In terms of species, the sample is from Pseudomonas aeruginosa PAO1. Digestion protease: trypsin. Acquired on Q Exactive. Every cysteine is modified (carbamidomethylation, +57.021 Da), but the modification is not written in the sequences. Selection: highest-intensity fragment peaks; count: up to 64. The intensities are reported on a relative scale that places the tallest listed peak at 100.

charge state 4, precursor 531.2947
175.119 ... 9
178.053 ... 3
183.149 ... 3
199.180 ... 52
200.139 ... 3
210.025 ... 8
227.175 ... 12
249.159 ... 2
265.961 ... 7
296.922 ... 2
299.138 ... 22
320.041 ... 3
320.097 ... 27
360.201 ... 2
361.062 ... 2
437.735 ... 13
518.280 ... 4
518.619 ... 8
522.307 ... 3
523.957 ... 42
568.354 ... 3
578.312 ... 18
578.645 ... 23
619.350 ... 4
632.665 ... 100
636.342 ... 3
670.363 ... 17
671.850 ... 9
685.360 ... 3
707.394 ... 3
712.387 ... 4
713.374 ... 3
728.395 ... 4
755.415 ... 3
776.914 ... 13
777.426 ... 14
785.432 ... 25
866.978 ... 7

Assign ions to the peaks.
175.119 y1; 360.201 y3; 437.735 y7^2+; 785.432 y13^2+; 523.957 y13^3+; 578.312 y14^3+; 632.665 y15^3+; 670.363 y16^3+; 227.175 b2; 671.850 y11-NH3^2+; 728.395 y12-NH3^2+; 776.914 y13-NH3^2+; 199.180 a2; 578.645 y14^3+ 13C

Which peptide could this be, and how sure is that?
LIYYPLVTREPFRNQGR [99%]

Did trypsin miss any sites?
2, C-terminal to R9 and R13.